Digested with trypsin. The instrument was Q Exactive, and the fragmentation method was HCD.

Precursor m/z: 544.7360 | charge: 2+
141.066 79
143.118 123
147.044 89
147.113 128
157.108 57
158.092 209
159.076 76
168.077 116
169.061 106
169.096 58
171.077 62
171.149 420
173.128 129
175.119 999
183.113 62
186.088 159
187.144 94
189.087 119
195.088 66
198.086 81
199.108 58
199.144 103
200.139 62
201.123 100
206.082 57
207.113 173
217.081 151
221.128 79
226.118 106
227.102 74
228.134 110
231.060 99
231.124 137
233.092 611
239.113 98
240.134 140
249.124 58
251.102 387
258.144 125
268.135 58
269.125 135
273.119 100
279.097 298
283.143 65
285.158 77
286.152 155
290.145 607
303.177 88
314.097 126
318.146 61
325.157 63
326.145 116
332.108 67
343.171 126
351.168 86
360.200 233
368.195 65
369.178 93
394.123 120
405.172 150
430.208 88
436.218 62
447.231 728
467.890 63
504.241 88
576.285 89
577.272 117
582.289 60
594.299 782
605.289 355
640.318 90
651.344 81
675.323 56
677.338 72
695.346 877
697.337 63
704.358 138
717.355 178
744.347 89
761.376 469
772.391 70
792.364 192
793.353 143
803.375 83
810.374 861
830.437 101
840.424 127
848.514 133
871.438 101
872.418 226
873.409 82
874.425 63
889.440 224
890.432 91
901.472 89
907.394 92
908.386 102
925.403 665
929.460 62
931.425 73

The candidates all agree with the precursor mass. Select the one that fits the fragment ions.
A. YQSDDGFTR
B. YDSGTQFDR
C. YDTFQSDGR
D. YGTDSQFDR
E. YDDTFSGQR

E - YDDTFSGQR. The number of matched b and y ions is 2 for A, 6 for B, 4 for C, 4 for D and 10 for E.

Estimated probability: 99%
Fragment annotation: 157.108: y1-H2O+, 158.092: y1-NH3+, 175.119: y1+, 186.088: int(GQ), 189.087: int(DT-CO), 217.081: int(DT), 221.128: int(TF-CO), 231.060: int(DD), 249.124: int(TF), 251.102: a2+, 273.119: int(SGQ), 279.097: b2+, 286.152: y2-NH3+, 303.177: y2+, 314.097: int(DDT-H2O), 332.108: int(DDT), 343.171: y3-NH3+, 360.200: y3+, 394.123: b3+, 430.208: y4-NH3+, 447.231: y4+, 576.285: y5-H2O+, 577.272: y5-NH3+, 594.299: y5+, 677.338: y6-H2O+, 695.346: y6+, 792.364: y7-H2O+, 793.353: y7-NH3+, 810.374: y7+, 907.394: y8-H2O+, 925.403: y8+